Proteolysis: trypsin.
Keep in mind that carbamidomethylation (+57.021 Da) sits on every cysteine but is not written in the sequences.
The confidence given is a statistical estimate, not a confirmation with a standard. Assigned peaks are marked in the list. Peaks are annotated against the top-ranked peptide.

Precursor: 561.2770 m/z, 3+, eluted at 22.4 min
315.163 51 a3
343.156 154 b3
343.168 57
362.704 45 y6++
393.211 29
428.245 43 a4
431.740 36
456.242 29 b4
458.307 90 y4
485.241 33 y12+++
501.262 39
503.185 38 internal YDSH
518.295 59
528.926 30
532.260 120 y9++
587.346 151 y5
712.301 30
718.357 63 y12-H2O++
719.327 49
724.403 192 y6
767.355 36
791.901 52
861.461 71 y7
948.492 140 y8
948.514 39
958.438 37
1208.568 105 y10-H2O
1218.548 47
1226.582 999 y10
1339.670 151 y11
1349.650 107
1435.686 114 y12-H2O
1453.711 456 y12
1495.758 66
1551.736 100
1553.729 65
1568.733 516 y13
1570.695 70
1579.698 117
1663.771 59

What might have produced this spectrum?
LDNIYDSHHEAVLR
Probability correct: 99%